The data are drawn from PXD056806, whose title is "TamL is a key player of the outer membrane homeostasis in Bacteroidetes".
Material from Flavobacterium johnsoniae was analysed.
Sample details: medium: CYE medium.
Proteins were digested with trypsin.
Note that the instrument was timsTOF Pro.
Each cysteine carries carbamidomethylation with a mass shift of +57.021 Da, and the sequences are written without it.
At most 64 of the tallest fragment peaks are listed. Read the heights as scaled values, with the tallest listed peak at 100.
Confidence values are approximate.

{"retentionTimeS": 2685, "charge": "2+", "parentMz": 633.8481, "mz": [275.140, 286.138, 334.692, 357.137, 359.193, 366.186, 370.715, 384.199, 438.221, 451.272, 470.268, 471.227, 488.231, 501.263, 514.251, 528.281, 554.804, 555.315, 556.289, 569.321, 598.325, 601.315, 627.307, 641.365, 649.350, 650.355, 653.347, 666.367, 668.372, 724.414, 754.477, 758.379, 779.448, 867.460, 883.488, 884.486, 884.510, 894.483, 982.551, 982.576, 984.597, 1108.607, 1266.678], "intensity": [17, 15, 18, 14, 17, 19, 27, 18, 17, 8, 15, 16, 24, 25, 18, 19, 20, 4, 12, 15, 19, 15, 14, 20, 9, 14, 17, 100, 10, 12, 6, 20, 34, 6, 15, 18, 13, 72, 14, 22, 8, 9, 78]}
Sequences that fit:
1. ASTLDIPLGHSR - 0.99
Modifications: none | Precursor error: +7.0 ppm | Matched intensity: 47% | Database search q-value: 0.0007 | Organism: Flavobacterium johnsoniae | Observed mass: 1265.682 Da | Residues whose order the peaks leave open: T3-L4, L8-R12
Labelled peaks: y6 (666.367), parent (1266.678), y8 (894.483), y7 (779.448), b5 (488.231), y10++ (554.804), y11++ (598.325), y4-H2O (438.221), b6 (601.315), y5 (569.321), y6-NH3 (649.350), y10 (1108.607)